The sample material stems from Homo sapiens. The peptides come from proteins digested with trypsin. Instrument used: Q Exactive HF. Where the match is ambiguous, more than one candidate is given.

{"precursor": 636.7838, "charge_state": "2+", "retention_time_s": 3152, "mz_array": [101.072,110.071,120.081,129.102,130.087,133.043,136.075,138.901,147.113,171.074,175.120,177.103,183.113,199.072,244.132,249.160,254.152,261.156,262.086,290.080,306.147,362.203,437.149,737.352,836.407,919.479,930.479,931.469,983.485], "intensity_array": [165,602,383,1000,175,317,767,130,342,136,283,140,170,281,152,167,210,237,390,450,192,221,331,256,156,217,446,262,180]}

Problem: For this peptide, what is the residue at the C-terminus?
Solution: Lysine, symbol K.

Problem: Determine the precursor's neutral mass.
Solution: In daltons, 1271.553, from (m/z − 1.00728) × 2.

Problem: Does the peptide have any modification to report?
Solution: Yes, it carries carbamidomethylation on C1 and oxidation on M5.

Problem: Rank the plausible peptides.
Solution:
#1 C[Carbamidomethyl]EFVM[Oxidation]EVTNK: 99%

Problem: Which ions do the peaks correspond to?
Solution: 129.102 = y1-H2O+; 290.080 = b2+; 262.086 = a2+; 120.081 = imm(F); 147.113 = y1+; 437.149 = b3+; 133.043 = a1+; 737.352 = y6+; 261.156 = y2+; 362.203 = y3+; 983.485 = y8+; 130.087 = y1-NH3+; 244.132 = y2-NH3+

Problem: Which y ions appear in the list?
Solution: y1, y2, y3, y6 and y8.

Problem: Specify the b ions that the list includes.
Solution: b2 and b3.